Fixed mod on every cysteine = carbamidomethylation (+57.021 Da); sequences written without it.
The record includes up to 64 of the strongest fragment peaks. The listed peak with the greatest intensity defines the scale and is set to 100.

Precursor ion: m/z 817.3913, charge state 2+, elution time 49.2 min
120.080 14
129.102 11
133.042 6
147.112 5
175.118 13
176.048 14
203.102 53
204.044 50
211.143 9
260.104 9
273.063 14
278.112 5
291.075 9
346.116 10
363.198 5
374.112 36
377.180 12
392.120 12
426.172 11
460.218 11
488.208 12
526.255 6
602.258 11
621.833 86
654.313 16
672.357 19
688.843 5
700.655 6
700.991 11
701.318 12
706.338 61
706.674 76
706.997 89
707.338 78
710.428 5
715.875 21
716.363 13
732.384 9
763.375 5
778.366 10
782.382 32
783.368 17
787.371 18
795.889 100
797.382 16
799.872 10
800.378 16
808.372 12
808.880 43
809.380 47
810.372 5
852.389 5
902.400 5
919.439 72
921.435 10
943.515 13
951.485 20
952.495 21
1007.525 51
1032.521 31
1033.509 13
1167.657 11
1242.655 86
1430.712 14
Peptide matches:
1. [+43.0058]-CSTPLLHQQYTSR (0.99)
Modifications: carbamylation on the N-terminus | Formula: C68H108N22O23S | Calculated monoisotopic mass: 1632.7678 Da | Matched intensity: 45% | Bonds covered: 10 of 12 | Species: Homo sapiens | Residues whose order the peaks leave open: P4-L5, T11-S12
Identified fragments:
120.080 14 ?
129.102 11 ?
133.042 6 imm C(cam)
147.112 5 ?
175.118 13 y1
176.048 14 a1
203.102 53 ?
204.044 50 b1
211.143 9 int(PL)
260.104 9 ?
273.063 14 b2-H2O
278.112 5 ?
291.075 9 b2
346.116 10 ?
363.198 5 y3
374.112 36 b3-H2O
377.180 12 ?
392.120 12 b3
426.172 11 ?
460.218 11 y7^2+
488.208 12 ?
526.255 6 y4
602.258 11 b5
621.833 86 y10^2+
654.313 16 y5
672.357 19 y11^2+
688.843 5 ?
700.655 6 ?
700.991 11 ?
701.318 12 ?
706.338 61 ?
706.674 76 ?
706.997 89 ?
707.338 78 ?
710.428 5 ?
715.875 21 y12^2+
716.363 13 ?
732.384 9 ?
763.375 5 ?
778.366 10 ?
782.382 32 y6
783.368 17 ?
787.371 18 ?
795.889 100 ?
797.382 16 ?
799.872 10 ?
800.378 16 ?
808.372 12 p-H2O^2+
808.880 43 p-NH3^2+
809.380 47 p-NH3^2+ isotope
810.372 5 ?
852.389 5 b7
902.400 5 y7-NH3
919.439 72 y7
921.435 10 ?
943.515 13 ?
951.485 20 ?
952.495 21 ?
1007.525 51 ?
1032.521 31 y8
1033.509 13 ?
1167.657 11 ?
1242.655 86 y10
1430.712 14 y12

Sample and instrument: Biological source: Homo sapiens. Conditions of this sample: strain: U2OS; treatment: untreated; time: 0 h; extract: His10-SUMO-2 conjugate purification (denaturing). Protein cleavage by trypsin. How were the ions fragmented? By HCD.